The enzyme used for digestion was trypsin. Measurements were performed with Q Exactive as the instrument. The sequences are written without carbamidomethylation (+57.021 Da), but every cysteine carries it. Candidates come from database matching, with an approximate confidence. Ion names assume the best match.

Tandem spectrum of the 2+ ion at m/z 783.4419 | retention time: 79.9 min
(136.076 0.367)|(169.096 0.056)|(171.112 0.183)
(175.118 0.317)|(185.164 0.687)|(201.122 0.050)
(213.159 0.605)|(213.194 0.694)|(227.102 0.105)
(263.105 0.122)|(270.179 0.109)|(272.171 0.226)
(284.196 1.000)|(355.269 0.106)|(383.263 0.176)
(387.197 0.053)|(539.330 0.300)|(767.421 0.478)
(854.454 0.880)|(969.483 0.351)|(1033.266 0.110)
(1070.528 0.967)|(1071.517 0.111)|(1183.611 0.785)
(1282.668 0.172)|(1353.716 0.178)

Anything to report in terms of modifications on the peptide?
Negative.

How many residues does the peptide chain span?
15 amino acid residues.

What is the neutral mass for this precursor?
With 1.00728 as the proton mass, (m/z − 1.00728) × 2 = 1564.869 Da.

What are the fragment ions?
y_1 at 175.12, y_2 at 272.17, y_5 at 539.33, y_7 at 767.42, y_8 at 854.45, y_9 at 969.48, y_10 at 1070.53, y_11 at 1183.61, y_12 at 1282.67, y_13 at 1353.72, b_2 at 213.16, b_3 at 284.20, b_4 at 383.26, a_2 at 185.16, a_4 at 355.27, VA internal at 171.11, VAV internal at 270.18

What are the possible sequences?
1. IVAVLTDSPMPGIPR	99%

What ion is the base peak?
Ion b_3 is the peak at m/z 284.196: the first 3 residues (IVA), charge 1+.

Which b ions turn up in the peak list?
b2, b3 and b4.